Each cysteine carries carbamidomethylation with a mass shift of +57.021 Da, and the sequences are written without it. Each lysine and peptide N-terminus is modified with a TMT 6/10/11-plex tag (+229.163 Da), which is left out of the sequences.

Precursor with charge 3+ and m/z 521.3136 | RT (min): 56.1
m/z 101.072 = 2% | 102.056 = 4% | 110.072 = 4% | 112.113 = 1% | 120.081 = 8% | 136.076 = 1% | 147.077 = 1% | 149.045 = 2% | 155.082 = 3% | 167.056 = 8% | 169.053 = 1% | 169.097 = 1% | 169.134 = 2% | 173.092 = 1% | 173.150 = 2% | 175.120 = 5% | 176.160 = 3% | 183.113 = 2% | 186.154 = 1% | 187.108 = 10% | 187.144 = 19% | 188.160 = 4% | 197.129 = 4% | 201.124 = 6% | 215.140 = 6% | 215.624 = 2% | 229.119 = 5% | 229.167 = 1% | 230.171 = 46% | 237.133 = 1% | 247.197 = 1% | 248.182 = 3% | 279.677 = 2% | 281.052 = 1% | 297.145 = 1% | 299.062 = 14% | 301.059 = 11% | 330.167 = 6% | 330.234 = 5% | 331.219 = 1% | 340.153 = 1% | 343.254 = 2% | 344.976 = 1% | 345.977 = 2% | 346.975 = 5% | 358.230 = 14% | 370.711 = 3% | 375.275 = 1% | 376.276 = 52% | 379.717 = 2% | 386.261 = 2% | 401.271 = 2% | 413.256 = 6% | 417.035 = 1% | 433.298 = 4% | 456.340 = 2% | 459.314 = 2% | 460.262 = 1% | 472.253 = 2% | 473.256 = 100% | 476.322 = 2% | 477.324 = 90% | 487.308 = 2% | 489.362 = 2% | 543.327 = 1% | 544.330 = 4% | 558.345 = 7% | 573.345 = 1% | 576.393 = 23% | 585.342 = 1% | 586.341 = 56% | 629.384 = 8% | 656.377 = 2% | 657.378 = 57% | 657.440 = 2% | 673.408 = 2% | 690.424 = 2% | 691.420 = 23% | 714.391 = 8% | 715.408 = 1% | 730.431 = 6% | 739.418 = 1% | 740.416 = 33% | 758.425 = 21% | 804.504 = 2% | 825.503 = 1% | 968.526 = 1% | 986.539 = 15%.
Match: QDLATLDVTK
Estimated confidence: 99%
Monoisotopic mass: 1560.9129 Da | Precursor error: +3.9 ppm | Cleavages seen: 9 of 9 | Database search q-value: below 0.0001 | Precursor neutral mass: 1560.919 Da
Fragment assignments: 376.276 y1, 477.324 y2, 576.393 y3, 691.420 y4, 804.504 y5, 358.230 b1, 473.256 b2, 586.341 b3, 657.378 b4, 758.425 b5, 986.539 b7, 459.314 y2-H2O, 673.408 y4-H2O, 740.416 b5-H2O, 968.526 b7-H2O, 330.234 a1, 558.345 a3, 629.384 a4, 730.431 a5, 155.082 int AT-H2O, 173.092 int AT, 183.113 int VT-H2O, 187.144 int TL-CO, 197.129 int TL-H2O, 201.124 int VT, 215.140 int TL, 229.119 int DL, 330.167 int TLD, 101.072 imm. Q, 230.171 intact tag

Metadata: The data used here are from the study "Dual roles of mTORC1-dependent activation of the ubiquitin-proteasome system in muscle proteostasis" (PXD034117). Species sampled: Mus musculus. Experimental condition: material: skeletal muscle. Digestion was done with trypsin. Source instrument: Q Exactive HF.